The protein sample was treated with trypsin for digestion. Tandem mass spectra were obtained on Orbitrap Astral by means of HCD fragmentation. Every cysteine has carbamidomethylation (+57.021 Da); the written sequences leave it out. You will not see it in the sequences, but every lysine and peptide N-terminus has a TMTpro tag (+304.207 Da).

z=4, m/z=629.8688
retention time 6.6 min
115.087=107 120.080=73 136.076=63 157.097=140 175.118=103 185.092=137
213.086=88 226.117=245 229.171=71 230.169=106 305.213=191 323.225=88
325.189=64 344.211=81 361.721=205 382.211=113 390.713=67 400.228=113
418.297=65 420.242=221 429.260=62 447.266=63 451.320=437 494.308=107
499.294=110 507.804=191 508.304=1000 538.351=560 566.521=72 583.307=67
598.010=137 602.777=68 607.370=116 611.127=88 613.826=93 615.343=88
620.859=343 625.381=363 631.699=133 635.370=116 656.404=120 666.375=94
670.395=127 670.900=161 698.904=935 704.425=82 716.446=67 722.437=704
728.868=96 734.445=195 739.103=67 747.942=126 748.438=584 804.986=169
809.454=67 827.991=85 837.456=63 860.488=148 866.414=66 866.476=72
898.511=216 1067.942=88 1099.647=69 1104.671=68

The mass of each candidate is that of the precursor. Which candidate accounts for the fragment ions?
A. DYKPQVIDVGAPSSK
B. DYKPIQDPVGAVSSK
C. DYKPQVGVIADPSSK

C; DYKPQVGVIADPSSK.

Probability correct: 99%
Fragment ions: 136.08 (imm. Y); 157.10 (int(VG)); 185.09 (int(PS)); 213.09 (int(DP)); 226.12 (int(PQ)); 305.21 (tag ion); 361.72 (y4(2+)); 382.21 (int(PQVG)); 420.24 (b1); 451.32 (y1); 499.29 (b3-H2O(2+)); 508.30 (b3(2+)); 538.35 (y2); 583.31 (b2); 607.37 (y3-H2O); 620.86 (b5(2+)); 625.38 (y3); 670.40 (b6(2+)); 670.90 (b6(2+)+i); 698.90 (b7(2+)); 704.43 (y4-H2O); 722.44 (y4); 748.44 (b8(2+)); 804.99 (b9(2+)); 837.46 (y5)